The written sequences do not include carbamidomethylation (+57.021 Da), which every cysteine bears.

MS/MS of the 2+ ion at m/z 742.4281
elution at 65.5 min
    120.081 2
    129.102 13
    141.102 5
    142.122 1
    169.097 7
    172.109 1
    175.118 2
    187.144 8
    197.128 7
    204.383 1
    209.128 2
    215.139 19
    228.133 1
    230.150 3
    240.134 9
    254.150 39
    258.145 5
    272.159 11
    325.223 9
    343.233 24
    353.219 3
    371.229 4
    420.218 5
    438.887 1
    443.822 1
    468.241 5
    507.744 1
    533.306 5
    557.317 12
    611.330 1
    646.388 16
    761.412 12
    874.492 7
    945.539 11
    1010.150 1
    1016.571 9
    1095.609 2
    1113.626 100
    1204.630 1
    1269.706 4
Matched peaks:
141.10: int. PA-CO
169.10: int. PA
175.12: y1
187.14: a2
197.13: b2-H2O
215.14: b2
240.13: int. PAA
254.15: b3-H2O
258.15: int. TGV
272.16: b3
343.23: a4
353.22: b4-H2O
371.23: b4
420.22: y4
468.24: int. PAALD
533.31: y5
557.32: y11++
646.39: y6
761.41: y7
874.49: y8
945.54: y9
1016.57: y10
1095.61: y11-H2O
1113.63: y11
1269.71: y13
Sequence: LTGVPAALDLITSGR
Probability correct: 99%
PTMs: none | Mass error: +0.7 ppm | Explained intensity: 89% | Bond coverage: 11 of 14 | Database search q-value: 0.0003 | From protein: Peroxisomal bifunctional enzyme (EHHADH, Q08426) | Species: Homo sapiens | Measured neutral mass: 1482.842 Da | Order not fixed by the main ion series: L1-T2, T12-G14

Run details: Organism of origin: Homo sapiens. Sample details: run type: fraction series; material: kidney cortex biopsy, pooled; fraction: gel slice 10. The proteins underwent trypsin digestion. Instrument of acquisition: Q Exactive HF.